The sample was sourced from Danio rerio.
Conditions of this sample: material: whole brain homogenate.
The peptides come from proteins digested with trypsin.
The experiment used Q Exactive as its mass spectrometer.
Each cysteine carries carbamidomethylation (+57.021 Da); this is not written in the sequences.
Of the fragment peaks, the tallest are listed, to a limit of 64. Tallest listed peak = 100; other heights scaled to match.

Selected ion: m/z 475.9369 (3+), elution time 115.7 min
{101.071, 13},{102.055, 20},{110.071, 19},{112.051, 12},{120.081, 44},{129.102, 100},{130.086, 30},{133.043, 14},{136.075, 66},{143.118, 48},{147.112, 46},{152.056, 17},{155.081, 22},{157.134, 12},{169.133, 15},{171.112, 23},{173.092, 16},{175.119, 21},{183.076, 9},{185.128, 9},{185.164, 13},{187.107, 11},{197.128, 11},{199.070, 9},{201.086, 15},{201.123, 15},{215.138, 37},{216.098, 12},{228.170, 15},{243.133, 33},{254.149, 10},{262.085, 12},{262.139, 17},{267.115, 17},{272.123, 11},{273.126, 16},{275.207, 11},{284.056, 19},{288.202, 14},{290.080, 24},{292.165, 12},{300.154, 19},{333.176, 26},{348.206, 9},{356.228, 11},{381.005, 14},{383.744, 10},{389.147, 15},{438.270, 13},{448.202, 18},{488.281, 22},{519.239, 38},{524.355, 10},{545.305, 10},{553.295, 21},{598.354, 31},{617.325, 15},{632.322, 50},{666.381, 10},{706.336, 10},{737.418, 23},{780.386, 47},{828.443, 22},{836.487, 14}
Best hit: LEVKQPVIADADK, 99%
Modifications: none; Formula: C63H108N16O21; Calculated monoisotopic mass: 1424.7875 Da; Precursor mass error: +1.0 ppm; Share of listed intensity explained: 40%; Protein: Myosin-binding protein H (mybphb, A6H8Q3); Position in protein: 516-528; Taxon: Danio rerio; Observed mass: 1424.789 Da
Labelled peaks:
101.07,imm. Q
102.06,imm. E
129.10,y1-H2O+
130.09,y1-NH3+
147.11,y1+
215.14,a2+
243.13,b2+
262.14,y2+
300.15,int IAD
333.18,y3+
348.21,b6++
356.23,int VKQ
438.27,int QPVI
448.20,y4+
519.24,y5+
598.35,b5+
632.32,y6+
828.44,y8+